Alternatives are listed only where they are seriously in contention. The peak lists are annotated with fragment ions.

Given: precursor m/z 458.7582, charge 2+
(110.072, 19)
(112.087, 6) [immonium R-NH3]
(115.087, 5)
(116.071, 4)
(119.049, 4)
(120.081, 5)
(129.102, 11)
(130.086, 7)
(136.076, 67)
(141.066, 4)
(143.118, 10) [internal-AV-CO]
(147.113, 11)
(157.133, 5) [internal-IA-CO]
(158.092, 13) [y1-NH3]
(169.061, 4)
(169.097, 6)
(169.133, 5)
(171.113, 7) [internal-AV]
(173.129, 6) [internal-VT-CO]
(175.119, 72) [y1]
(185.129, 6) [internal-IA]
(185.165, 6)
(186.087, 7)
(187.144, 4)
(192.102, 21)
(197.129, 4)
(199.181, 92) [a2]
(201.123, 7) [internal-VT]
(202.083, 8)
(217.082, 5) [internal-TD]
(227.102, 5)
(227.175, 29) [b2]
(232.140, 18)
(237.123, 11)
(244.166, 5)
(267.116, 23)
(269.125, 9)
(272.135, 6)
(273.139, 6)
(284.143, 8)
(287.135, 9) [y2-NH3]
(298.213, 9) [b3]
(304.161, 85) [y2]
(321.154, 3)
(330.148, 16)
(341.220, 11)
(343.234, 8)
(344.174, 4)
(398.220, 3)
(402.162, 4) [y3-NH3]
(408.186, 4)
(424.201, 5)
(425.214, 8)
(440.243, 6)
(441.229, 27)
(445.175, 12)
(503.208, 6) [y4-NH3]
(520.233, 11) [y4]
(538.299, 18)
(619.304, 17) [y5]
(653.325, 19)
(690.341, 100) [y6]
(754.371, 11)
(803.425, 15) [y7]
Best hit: IIAVTDER (0.99)
Calculated monoisotopic mass: 915.5025 Da | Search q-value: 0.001 | Observed mass: 915.502 Da | Order not fixed by the main ion series: T5-D6

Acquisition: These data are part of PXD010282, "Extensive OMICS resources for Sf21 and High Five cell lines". The study's record names Spodoptera frugiperda and Trichoplusia ni. The sample: strain: Sf21; material: cells; extract: tryptic peptides, high pH reversed-phase prefractionated; method: MaxQuant Andromeda peak list, HCD FTMS. Digestion: trypsin. The peak lists were processed by MaxQuant, which moves fragments of known charge to their 1+ m/z.